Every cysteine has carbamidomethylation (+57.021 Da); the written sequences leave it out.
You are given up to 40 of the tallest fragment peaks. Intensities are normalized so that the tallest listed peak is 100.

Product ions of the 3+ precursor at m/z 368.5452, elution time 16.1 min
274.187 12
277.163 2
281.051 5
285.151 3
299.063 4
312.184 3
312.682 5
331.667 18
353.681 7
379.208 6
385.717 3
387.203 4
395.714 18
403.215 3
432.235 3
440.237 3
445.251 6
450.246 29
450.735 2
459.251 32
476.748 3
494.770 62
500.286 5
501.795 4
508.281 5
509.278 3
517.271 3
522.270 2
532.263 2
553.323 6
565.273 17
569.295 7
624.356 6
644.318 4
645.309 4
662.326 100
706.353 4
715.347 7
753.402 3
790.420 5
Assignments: y3 at 379.208 | y4 at 450.246 | y5 at 565.273 | y6 at 662.326 | y6++ at 331.667 | y7 at 790.420 | y7++ at 395.714 | y8++ at 445.251 | y9++ at 501.795 | y4-H2O at 432.235 | y6-H2O at 644.318 | y7-NH3++ at 387.203
Candidate: TLVKPDAGFR (0.99)
Modifications: none; Elemental formula: C50H82N14O14; Share of listed intensity explained: 51%; Cleavages seen: 7 of 9; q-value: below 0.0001; From protein: Peptidase, S9B (Dipeptidyl peptidase IV) subfamily (MXAN_6038, Q1CZK0); Residues: 382-391; Residues the ladder does not order: G8-R10

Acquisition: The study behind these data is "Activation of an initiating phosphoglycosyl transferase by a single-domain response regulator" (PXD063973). Sample organism: Myxococcus xanthus DK 1622. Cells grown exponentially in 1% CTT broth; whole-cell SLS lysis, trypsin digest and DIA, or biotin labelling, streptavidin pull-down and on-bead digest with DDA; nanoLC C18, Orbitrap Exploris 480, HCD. Sample details: strain: DK1622 background; material: cells. The peptides result from digestion with trypsin. MS/MS on Orbitrap Exploris 480, fragmentation by HCD.